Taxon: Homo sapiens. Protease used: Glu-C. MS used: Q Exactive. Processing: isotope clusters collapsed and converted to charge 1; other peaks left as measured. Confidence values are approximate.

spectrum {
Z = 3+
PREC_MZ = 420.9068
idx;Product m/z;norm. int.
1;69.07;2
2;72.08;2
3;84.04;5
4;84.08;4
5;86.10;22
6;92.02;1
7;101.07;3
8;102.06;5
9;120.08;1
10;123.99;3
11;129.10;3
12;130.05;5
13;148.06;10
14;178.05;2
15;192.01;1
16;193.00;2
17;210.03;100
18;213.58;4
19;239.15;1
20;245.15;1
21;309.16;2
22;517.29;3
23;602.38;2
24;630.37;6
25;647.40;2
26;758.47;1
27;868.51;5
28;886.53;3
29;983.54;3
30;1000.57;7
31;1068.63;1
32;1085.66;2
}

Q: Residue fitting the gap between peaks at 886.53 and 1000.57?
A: The observed gap, 114.04, agrees with the residue mass of asparagine (N), 114.04.

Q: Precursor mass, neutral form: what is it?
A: 1259.699 Da, i.e. (m/z − 1.00728) × 3.

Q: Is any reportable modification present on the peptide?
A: No, none.

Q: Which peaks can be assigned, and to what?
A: y1 +E (148.06) | b4 (517.29) | b5 +L (630.37) | b6 +K (758.47) | b7 +Q (886.53) | b8 +N (1000.57) | y1-H2O (130.05) | b2-NH3 (239.15) | b2-NH3++ (120.08) | b7-H2O (868.51) | b8-NH3 (983.54) | a5 (602.38) | Imm-V (72.08) | Imm-E-H2O (84.04) | Imm-K-NH3 (84.08) | Imm-L/I (86.10) | Imm-Q (101.07) | Imm-E (102.06)

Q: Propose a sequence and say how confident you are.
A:
#1 VRNFLKQNIE - 99%